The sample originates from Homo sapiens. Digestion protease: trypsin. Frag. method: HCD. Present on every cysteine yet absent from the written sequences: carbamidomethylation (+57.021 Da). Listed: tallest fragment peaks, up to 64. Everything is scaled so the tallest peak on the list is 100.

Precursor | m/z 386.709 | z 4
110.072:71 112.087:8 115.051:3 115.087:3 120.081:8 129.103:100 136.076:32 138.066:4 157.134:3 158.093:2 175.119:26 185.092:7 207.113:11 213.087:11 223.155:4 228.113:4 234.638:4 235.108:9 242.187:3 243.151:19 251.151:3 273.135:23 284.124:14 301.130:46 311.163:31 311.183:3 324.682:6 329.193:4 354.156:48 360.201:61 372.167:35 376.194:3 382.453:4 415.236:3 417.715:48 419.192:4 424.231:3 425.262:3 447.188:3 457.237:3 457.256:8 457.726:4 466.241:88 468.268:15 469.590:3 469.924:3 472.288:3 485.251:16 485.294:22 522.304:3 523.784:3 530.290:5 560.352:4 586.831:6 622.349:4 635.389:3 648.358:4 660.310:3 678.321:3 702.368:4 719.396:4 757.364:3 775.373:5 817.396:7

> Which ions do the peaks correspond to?
imm H 110.072; imm R-NH3 112.087; imm Y 136.076; y_1-NH3 158.093; y_1 175.119; int. PD-CO 185.092; int. YA-CO 207.113; int. PD 213.087; y_4-NH3^2+ 234.638; int. YA 235.108; int. LK 242.187; y_4^2+ 243.151; a_2 273.135; int. PDA 284.124; b_2 301.130; y_8^3+ 311.163; int. PGR 311.183; y_5^2+ 324.682; b_3-H2O 354.156; y_6^2+ 360.201; b_3 372.167; precursor-NH3^4+ 382.453; y_11^3+ 415.236; y_7^2+ 417.715; int. PDAY 447.188; b_12^3+ 457.237; a_4 457.256; y_8-NH3^2+ 457.726; y_8^2+ 466.241; y_4-NH3 468.268; y_12^3+ 469.590; y_12^3+ isotope 469.924; b_4 485.251; y_4 485.294; y_9^2+ 530.290; y_10^2+ 586.831; y_11^2+ 622.349; y_5 648.358; y_6-NH3 702.368; y_6 719.396; y_7-NH3 817.396

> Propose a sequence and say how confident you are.
HYALKPDAYPGRR
Certainty: 99%
Close rivals: n/a

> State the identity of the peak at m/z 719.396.
The ion observed at m/z 719.396 is y_6. It represents the last 6 residues (AYPGRR), charge 1+.